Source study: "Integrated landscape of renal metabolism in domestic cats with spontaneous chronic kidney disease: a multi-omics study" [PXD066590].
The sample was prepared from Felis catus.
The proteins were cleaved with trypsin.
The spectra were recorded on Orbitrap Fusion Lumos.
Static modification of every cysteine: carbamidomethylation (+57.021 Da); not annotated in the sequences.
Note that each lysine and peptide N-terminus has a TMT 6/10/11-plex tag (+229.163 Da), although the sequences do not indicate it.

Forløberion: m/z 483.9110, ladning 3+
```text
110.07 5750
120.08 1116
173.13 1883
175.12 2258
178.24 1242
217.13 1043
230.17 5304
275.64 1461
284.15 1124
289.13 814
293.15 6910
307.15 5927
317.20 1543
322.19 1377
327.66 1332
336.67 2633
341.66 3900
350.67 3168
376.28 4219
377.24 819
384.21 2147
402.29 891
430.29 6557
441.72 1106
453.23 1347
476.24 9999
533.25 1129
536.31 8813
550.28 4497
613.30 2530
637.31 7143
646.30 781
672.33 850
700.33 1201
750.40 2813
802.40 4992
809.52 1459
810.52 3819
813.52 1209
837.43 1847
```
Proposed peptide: MDHSISPFMR - 0.99
Chemical formula: C60[13C]4H101N16[15N]O17S2
Mass error: +0.3 ppm
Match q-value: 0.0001
Protein match: Sulfotransferase (LOC101086557, A0ABI7X3L8)
Taxon: Felis catus
Observed mass: 1448.711 Da
Residues whose order the peaks leave open: M1-D2, F8-M9
Interpreted peaks:
175.12 y1
453.23 y3
550.28 y4
275.64 y4++
637.31 y5
750.40 y6
837.43 y7
476.24 b2
613.30 b3
307.15 b3++
700.33 b4
350.67 b4++
289.13 y2-NH3
533.25 y4-NH3
341.66 b4-H2O++
441.72 b6-H2O++
672.33 a4
110.07 imm. H
120.08 imm. F
230.17 whole tag